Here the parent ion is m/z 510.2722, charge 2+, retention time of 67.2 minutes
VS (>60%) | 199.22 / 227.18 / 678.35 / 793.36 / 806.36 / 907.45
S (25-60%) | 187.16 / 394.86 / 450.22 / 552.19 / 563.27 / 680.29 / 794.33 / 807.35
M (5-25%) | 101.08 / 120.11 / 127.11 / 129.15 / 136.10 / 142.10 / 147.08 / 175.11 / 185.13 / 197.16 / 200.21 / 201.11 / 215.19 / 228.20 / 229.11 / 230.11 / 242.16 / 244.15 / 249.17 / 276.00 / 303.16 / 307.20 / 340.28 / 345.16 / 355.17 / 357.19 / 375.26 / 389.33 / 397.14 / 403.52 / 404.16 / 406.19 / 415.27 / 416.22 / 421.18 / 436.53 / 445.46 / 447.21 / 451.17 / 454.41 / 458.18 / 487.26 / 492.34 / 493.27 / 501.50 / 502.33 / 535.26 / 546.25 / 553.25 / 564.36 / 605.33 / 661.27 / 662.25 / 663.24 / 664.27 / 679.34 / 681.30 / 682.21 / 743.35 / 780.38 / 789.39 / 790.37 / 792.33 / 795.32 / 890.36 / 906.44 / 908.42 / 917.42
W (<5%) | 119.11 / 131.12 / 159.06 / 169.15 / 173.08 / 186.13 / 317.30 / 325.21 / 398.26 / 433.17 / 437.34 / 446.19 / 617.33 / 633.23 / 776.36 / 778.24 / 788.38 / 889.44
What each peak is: y1 +K 147.08, y2 +C[Carbamidomethyl] 307.20, y3 +N 421.18, y4 +M 552.19, y5 +Q 680.29, y6 +L 793.36, y6^2 397.14, y7 +L 906.44, b2 +IL 227.18, b3 +L 340.28, y1-H2O 129.15, y3-NH3 404.16, y4-NH3 535.26, y5-NH3 663.24, y6-NH3 776.36, y7-NH3 889.44, b4-H2O 450.22, a2 199.22, precursor-H2O^2 501.50, b4-H2O 13C 451.17, y4 13C 553.25, y5-NH3 13C 664.27, y5 13C 681.30, y6 13C 794.33
Interpretation: ILLQMNC[Carbamidomethyl]K
Probability correct: 99%
Elemental formula: C43H78N12O12S2
Error: -0.5 ppm
Bonds covered: 7 of 7
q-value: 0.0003
Source protein: Piwi-like protein 2 (Piwil2, Q8CDG1)
Residues: 715-722
Order not shown by the fragments: none

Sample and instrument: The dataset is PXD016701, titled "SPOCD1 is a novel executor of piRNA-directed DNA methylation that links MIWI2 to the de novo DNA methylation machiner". Organism of origin: Mus musculus. Experimental condition: material: foetal testis; time: embryonic day 16.5; genotype: wild type; treatment: benzonase; extract: anti-HA immunoprecipitation. Digested with trypsin. The measurements used Orbitrap Fusion Lumos as the mass spectrometer and HCD for fragmentation. Fragments were measured at unit resolution, so match them within 0.5 m/z.